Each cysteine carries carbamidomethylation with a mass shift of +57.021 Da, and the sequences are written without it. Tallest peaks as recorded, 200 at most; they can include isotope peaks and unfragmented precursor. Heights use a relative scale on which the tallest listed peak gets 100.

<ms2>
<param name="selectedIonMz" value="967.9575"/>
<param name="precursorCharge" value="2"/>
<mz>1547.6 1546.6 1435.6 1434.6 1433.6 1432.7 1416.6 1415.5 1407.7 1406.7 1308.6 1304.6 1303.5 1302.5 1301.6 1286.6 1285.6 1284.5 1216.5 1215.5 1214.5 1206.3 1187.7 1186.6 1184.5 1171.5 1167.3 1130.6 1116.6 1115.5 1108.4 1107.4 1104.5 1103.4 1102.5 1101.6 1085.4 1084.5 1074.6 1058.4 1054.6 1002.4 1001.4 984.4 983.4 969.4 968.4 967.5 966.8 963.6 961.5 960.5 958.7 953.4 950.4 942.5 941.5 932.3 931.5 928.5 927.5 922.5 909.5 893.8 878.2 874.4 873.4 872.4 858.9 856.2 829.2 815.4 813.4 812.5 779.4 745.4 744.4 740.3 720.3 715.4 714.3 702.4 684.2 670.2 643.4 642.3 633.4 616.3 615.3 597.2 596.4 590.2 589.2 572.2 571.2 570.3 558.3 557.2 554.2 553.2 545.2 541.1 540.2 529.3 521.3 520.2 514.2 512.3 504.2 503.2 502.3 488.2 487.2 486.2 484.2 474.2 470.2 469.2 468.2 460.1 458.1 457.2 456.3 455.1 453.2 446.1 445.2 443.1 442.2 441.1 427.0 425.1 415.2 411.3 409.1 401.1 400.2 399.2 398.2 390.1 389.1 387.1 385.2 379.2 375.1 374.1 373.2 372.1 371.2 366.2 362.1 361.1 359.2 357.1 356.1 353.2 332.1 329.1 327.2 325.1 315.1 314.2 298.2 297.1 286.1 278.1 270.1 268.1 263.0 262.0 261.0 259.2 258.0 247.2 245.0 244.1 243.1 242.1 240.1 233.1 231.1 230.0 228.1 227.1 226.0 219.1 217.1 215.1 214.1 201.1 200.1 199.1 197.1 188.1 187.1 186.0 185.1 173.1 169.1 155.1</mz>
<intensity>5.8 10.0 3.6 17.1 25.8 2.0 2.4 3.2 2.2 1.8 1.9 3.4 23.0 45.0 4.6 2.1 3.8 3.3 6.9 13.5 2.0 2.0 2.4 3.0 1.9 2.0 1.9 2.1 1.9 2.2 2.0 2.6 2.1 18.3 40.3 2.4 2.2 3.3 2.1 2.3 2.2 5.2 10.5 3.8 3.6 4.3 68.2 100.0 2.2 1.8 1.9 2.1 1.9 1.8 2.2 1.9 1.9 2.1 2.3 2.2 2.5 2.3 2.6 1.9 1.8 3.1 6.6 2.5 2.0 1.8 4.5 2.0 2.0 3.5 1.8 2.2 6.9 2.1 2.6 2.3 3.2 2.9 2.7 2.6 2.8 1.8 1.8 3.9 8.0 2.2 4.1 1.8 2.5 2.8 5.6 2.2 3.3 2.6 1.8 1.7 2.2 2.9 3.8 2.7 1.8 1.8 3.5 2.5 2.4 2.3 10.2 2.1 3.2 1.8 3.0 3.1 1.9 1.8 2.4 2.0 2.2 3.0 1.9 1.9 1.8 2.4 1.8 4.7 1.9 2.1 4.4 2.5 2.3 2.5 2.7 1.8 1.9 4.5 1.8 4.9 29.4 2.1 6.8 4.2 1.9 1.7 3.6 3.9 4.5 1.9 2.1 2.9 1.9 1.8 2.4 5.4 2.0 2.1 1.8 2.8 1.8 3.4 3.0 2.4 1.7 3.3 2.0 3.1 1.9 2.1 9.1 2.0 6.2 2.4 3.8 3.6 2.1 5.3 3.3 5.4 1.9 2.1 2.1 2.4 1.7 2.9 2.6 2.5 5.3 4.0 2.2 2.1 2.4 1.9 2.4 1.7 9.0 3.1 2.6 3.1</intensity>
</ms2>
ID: MEQLMSITQEETESLR[Label:13C(6)15N(4)]
Reliability: confident
Mods: a heavy SILAC label on R16
Chemical formula: C72[13C]6H133N17[15N]4O31S2
Error: +0.2 ppm
Protein match: E3 ubiquitin-protein ligase LRSAM1 (LRSAM1, Q6UWE0)
Residues: 366-381
Neutral mass: 1933.900 Da
Order not shown by the fragments: M1-E2
Peak annotations: 1302.5 [y11], 1102.5 [y9], 389.1 [b3], 1433.6 [y12], 1103.4 [y9 isotope], 1434.6 [y12 isotope], 1215.5 [y10], 1001.4 [y8], 502.3 [b4], 1546.6 [y13], 261.0 [b2], 185.1 [y1], 615.3 [y5], 744.4 [y6], 1216.5 [y10 isotope], 385.2 [y3], 873.4 [y7], 1547.6 [y13 isotope], 233.1 [a2], 1002.4 [y8 isotope], 390.1 [b3 isotope], 371.2 [b3-H2O], 984.4 [y8-NH3], 1285.6 [y11-NH3], 514.2 [y4], 474.2 [a4], 874.4 [y7 isotope], 298.2 [y2], 484.2 [b4-H2O], 361.1 [a3], 720.3 [b6], 503.2 [b4 isotope], 745.4 [y6 isotope], 1286.6 [y11-NH3 isotope], 815.4 [b7-H2O]

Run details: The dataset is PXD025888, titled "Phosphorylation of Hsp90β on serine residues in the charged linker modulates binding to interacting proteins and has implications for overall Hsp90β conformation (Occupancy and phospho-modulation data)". Organism of origin: Homo sapiens. The data come from Orbitrap Fusion. The fragment scans are low resolution (about ±0.5 m/z).